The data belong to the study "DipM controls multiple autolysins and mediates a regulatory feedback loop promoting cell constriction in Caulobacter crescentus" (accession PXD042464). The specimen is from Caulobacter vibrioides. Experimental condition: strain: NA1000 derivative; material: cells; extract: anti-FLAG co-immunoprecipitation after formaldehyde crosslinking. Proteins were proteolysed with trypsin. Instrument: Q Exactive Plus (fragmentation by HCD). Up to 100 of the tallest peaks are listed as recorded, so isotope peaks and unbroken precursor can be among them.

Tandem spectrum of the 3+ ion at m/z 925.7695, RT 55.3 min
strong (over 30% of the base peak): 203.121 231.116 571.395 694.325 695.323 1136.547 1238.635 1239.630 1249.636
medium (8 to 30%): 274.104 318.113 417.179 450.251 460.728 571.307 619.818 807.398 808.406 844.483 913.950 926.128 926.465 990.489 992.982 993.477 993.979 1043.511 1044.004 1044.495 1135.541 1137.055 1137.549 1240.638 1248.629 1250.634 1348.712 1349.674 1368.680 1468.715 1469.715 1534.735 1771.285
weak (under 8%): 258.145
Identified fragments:
  571.395 y5
  844.483 y8
  1238.635 y11
  619.818 y11^2+
  1468.715 y13
  913.950 y16^2+
  992.982 y18^2+
  1043.511 y19^2+
  1136.547 y20^2+
  231.116 b2
  1349.674 y12-18
  203.121 a2
  274.104 internal SGE
  417.179 internal EWT
  993.477 y18^2+ isotope
  993.979 y18^2+ 2nd isotope
  1044.004 y19^2+ isotope
  1137.055 y20^2+ isotope
  1137.549 y20^2+ 2nd isotope
  1239.630 y11 isotope
  1240.638 y11 2nd isotope
  1469.715 y13 isotope
Candidate: MVSGEWTGTMNLTEPHC[Carbamidomethyl]GTDLGLLR
Confidence: 90%
Alternative assignments: none in contention
Mods: carbamidomethylation on C17
Molecular formula: C117H187N33O39S3
Error: +1.5 ppm
Backbone bonds with an ion: 9 of 24
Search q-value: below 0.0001
Protein match: 3-methylmercaptopropionyl-CoA dehydrogenase (CCNA_00078, A0A0H3C3Q3)
Protein's organism: Caulobacter vibrioides
Neutral mass: 2774.287 Da